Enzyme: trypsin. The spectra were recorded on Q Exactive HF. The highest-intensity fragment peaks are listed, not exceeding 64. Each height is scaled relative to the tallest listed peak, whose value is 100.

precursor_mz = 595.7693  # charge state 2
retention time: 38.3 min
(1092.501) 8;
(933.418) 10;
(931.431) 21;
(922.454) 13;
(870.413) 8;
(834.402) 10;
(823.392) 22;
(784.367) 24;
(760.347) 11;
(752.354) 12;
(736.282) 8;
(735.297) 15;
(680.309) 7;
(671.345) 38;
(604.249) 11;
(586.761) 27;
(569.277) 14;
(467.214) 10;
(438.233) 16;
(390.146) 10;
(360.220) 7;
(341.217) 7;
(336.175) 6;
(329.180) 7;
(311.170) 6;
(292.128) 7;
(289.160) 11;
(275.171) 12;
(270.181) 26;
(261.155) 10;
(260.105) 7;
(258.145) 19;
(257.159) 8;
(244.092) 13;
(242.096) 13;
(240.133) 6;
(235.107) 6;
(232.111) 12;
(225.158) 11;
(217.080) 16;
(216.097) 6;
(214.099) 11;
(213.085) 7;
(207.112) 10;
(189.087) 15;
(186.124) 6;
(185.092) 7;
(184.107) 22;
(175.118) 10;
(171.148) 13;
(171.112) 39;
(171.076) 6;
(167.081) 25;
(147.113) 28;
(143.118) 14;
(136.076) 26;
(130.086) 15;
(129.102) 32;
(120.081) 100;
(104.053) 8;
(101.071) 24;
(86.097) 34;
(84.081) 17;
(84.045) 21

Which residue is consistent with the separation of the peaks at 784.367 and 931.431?
Gap 147.064: phenylalanine (F), residue mass 147.068.

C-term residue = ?
Lysine, written K.

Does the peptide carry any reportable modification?
No, none.

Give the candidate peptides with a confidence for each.
* QMFSQMYQK (confidence 0.99)

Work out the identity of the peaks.
84.05 Imm-Q-NH3, 84.08 Imm-K-NH3, 101.07 a1, 104.05 Imm-M, 120.08 Imm-F, 129.10 y1-H2O, 130.09 y1-NH3, 136.08 Imm-Y, 147.11 y1, 207.11 int FS-CO, 216.10 int SQ, 232.11 a2, 235.11 int FS, 242.10 b2-H2O, 257.16 y2-H2O, 258.15 y2-NH3, 260.11 b2, 275.17 y2, 292.13 int YQ, 390.15 b3-NH3, 438.23 y3, 569.28 y4, 586.76 p-H2O²⁺, 604.25 b5-H2O, 680.31 y5-NH3, 735.30 b6-H2O, 736.28 b6-NH3, 784.37 y6, 931.43 y7